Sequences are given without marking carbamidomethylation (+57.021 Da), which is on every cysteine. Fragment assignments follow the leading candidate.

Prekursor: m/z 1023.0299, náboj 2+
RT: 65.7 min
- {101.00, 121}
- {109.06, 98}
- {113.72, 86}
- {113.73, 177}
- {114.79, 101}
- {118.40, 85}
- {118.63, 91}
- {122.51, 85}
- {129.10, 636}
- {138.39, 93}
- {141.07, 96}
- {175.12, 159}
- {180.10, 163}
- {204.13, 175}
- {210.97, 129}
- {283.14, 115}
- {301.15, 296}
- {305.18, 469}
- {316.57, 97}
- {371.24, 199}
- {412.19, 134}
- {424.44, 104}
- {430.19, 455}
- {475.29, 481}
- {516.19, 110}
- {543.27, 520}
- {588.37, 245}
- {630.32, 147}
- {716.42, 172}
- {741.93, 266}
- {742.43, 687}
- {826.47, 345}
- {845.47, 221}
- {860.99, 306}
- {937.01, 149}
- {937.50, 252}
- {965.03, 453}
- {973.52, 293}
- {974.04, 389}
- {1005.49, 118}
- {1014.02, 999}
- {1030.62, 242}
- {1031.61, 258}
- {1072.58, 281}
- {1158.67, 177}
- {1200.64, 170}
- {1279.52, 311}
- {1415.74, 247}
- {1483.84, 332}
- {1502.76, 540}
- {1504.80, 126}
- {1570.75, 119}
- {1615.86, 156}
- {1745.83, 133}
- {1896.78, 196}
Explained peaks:
m/z 204.13: y2 +GK
m/z 305.18: y3 +T
m/z 475.29: y5 +GL
m/z 588.37: y6 +L
m/z 716.42: y7 +Q
m/z 845.47: y8 +E
m/z 973.52: y9 +Q
m/z 1072.58: y10 +V
m/z 1200.64: y11 +Q
m/z 1415.74: y13 +SQ
m/z 1502.76: y14 +S
m/z 1615.86: y15 +I
m/z 937.01: y17²⁺ +KE
m/z 301.15: b3 +GDK
m/z 430.19: b4 +E
m/z 543.27: b5 +I
m/z 630.32: b6 +S
m/z 1570.75: b14
m/z 129.10: y1-H2O
m/z 283.14: b3-H2O
m/z 412.19: b4-H2O
m/z 1014.02: parent-H2O²⁺
Putative peptide: GDKEISSQQVQEQLGLTGK (99%)
Chemical formula: C85H145N25O33 | Intensity explained: 52% | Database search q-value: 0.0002 | Protein: Protein transport protein SEC23 (AXG93_2884s1070, A0A176WLJ7) | Position in protein: 212-230

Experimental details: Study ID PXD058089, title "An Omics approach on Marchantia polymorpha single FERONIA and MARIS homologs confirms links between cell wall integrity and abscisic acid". Source species: Marchantia polymorpha. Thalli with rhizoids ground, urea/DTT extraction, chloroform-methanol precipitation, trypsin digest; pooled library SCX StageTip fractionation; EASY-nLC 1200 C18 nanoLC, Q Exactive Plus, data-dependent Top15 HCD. Sample conditions: run type: fraction series; material: thallus with rhizoids; pooled conditions: Tak-1, Tak-2, Mpfer-1, Mpmri-1; extract: strong cation exchange fractionation; fraction: SCX fraction 5. Proteolytic enzyme: trypsin. Mass spectrometer: Q Exactive Plus. Fragmentation method: HCD.